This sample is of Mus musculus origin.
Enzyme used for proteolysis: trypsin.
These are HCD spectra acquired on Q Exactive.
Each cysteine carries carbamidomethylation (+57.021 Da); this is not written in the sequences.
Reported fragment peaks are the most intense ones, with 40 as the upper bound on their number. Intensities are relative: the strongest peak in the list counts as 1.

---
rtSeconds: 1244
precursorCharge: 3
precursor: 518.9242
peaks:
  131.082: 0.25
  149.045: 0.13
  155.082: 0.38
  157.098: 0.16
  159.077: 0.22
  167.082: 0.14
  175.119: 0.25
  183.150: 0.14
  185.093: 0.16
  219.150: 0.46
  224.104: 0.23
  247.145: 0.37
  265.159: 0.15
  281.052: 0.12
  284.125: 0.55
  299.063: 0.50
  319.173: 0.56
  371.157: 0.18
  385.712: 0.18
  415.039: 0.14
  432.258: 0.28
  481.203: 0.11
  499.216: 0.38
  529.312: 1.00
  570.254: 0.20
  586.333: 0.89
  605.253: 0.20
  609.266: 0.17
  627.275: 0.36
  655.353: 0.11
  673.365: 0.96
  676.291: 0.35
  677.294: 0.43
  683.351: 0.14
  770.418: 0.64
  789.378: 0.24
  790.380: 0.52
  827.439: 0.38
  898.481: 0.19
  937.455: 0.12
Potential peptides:
  GTPGESGAAGPSGPIGSR 99%
Modifications: none | Chemical formula: C63H103N21O25 | Monoisotopic mass: 1553.7434 Da | Error: +4.7 ppm | Bonds covered: 10 of 17 | Measured neutral mass: 1553.751 Da
Fragment annotation:
a2 131.082
int. PG 155.082
int. PS-CO 157.098
b2 159.077
int. PS-H2O 167.082
y1 175.119
int. PS 185.093
y5++ 265.159
int. PGE 284.125
y3 319.173
int. PGES 371.157
y8++ 385.712
y4 432.258
int. PGESGA 499.216
y5 529.312
y6 586.333
y7-H2O 655.353
y7 673.365
y8 770.418
y9 827.439
y10 898.481